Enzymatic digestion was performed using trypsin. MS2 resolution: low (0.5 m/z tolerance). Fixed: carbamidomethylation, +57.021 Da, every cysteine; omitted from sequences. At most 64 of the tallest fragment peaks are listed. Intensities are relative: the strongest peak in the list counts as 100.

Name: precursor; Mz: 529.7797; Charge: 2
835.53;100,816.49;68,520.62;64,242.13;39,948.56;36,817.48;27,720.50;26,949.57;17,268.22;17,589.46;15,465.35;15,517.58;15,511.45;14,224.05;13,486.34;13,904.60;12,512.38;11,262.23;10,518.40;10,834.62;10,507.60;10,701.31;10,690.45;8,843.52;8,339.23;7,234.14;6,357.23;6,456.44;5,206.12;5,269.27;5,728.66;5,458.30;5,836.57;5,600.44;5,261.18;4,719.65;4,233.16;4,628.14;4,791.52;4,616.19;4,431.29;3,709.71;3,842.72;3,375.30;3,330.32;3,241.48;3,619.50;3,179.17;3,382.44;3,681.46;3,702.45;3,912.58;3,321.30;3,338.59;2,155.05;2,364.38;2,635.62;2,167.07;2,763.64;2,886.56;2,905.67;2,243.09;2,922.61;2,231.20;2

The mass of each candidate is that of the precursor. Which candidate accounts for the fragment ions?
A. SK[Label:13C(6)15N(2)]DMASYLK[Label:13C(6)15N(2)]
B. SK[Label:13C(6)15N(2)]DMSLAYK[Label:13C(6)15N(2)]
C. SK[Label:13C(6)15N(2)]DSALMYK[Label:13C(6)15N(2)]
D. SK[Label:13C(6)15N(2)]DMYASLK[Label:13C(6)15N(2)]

A
Ion types: b and y; matched: 13 for A, 8 for B, 7 for C and 10 for D.

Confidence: very high
Peak assignments:
| m/z | ion |
|---|---|
| 268.22 | y2 |
| 321.30 | b3-H2O |
| 339.23 | b3 |
| 431.29 | y3 |
| 486.34 | y8++ |
| 518.40 | y4 |
| 520.62 | precursor-H2O++ |
| 589.46 | y5 |
| 720.50 | y6 |
| 791.52 | b7 |
| 835.53 | y7 |
| 836.57 | y7 13C |
| 886.56 | b8-H2O |
| 904.60 | b8 |
| 905.67 | b8 13C |